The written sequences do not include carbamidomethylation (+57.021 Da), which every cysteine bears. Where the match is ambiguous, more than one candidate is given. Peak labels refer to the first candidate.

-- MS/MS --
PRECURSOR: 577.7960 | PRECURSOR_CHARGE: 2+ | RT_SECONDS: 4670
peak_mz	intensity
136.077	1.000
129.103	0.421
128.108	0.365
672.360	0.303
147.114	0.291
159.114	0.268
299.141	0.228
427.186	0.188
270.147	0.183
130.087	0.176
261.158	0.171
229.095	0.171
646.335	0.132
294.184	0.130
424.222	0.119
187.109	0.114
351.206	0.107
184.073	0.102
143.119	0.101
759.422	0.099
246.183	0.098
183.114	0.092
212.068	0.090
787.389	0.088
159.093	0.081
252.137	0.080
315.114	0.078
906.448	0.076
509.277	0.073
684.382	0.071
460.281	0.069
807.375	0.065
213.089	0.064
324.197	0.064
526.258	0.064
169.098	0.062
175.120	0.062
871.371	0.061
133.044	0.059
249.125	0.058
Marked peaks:
147.114 → y1 +K
261.158 → y2 +N
424.222 → y3 +Y
684.382 → y5 +FL
229.095 → b2 +NN
129.103 → y1-H2O
130.087 → y1-NH3
212.068 → b2-NH3
136.077 → imm Y
Possible peptides:
1. NNLEFLYNK (confidence 0.90)
Molecular formula: C53H79N13O16; Calculated monoisotopic mass: 1153.5768 Da; Precursor error: +0.6 ppm; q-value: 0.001; Protein's organism: Bombyx mori; Precursor neutral mass: 1153.577 Da

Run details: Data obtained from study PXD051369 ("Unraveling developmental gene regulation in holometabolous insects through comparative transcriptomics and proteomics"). Species sampled: Bombyx mori. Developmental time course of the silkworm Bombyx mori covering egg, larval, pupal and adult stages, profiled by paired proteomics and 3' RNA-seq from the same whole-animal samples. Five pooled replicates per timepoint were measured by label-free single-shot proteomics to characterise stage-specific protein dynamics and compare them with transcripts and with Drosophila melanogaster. Experimental condition: material: whole animal; time: egg, freshly laid (white); stage: egg. Enzymatic digestion was performed using trypsin. MS2 spectra: HCD, acquired on Orbitrap Exploris 480.